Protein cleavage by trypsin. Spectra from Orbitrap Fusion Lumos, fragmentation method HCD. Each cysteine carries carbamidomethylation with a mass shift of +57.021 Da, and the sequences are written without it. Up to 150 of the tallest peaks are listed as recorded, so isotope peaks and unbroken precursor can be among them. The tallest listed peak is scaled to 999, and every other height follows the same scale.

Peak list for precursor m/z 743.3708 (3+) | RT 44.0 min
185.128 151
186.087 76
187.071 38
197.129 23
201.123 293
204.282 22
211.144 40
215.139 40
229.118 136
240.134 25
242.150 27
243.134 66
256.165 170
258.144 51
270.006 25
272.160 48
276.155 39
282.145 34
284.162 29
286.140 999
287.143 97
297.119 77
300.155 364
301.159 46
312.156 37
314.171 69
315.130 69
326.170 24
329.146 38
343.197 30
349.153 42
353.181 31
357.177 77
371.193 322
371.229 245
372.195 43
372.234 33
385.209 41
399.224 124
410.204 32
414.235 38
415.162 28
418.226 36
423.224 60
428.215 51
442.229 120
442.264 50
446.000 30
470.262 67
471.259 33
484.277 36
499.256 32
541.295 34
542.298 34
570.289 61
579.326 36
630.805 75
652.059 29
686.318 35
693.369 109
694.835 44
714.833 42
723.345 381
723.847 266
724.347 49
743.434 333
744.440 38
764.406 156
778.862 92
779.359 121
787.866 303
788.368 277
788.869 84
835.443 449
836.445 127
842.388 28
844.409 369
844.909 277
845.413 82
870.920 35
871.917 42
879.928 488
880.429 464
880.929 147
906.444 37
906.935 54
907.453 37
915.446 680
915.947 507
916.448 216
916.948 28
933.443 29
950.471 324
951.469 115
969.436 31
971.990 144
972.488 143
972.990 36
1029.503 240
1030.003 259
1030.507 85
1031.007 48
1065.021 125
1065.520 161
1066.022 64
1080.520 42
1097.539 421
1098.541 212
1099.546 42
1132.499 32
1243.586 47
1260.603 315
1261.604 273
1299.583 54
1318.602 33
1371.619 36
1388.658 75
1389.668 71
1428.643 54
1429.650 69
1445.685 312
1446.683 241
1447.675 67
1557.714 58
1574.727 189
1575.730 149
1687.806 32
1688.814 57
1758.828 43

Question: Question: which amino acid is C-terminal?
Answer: That is lysine (K).

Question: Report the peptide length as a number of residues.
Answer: 20 residues.

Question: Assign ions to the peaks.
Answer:
286.140: b3+
915.446: y16++
915.947: y16++ M+1
879.928: y15++
880.429: y15++ M+1
835.443: y7+
1097.539: y9+
723.345: y12++
844.409: y14++
300.155: ADI internal
950.471: y8+
371.193: ADIA internal
1260.603: y10+
1445.685: y12+
787.866: y13++
201.123: DI-CO internal
844.909: y14++ M+1
788.368: y13++ M+1
1261.604: y10+ M+1
723.847: y12++ M+1
1030.003: y18++ M+1
371.229: a4+
1446.683: y12+ M+1
1029.503: y18++
916.448: y16++ M+2
1098.541: y9+ M+1
1574.727: y13+
256.165: IAA internal
1065.520: y19++ M+1
764.406: y6+
185.128: IA internal
1575.730: y13+ M+1
880.929: y15++ M+2
971.990: y17++
972.488: y17++ M+1
229.118: DI internal
836.445: y7+ M+1
1065.021: y19++
399.224: b4+
779.359: y13-NH3++
951.469: y8+ M+1
693.369: y5+
287.143: b3+ M+1
778.862: y13-H2O++
1030.507: y18++ M+2
788.869: y13++ M+2
845.413: y14++ M+2
297.119: EGQ-H2O internal
186.087: GQ internal
630.805: y10++
1388.658: y11+
1389.668: y11+ M+1
315.130: EGQ internal
314.171: ALE internal
470.262: b5+
1447.675: y12+ M+2
243.134: LE internal
1066.022: y19++ M+2
423.224: y3+
1688.814: y14+ M+1
906.935: y16-NH3++
258.144: a3+
428.215: LEGQ internal
442.264: a5+
724.347: y12++ M+2
1031.007: y18++ M+3
1243.586: y10-NH3+
301.159: ADI internal M+1
694.835: y11++
372.195: ADIA internal M+1
349.153: GQY internal
1099.546: y9+ M+2
714.833: y12-NH3++
1080.520: y9-NH3+
385.209: AALE internal
215.139: LE-CO internal
276.155: y2+
187.071: AD internal
906.444: y16-H2O++
579.326: y4+
418.226: y7++
972.990: y17++ M+2
686.318: y11-NH3++
870.920: y15-H2O++
541.295: b6+
372.234: a4+ M+1
1687.806: y14+
933.443: y8-NH3+
916.948: y16++ M+3

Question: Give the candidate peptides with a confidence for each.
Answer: VADIAALEGQYFDAANRFEK
Assignment confidence: 99%

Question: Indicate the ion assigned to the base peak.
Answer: The identity of the m/z 286.140 peak is b3+: the first 3 residues (VAD), charge 1+.

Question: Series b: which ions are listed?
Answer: b3, b4, b5 and b6.

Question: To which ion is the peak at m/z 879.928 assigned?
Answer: mz=879.928; ion=y15++; description=the last 15 residues (ALEGQYFDAANRFEK), charge 2+

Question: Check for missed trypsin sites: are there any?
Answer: Yes, 1; the enzyme did not cut after R17.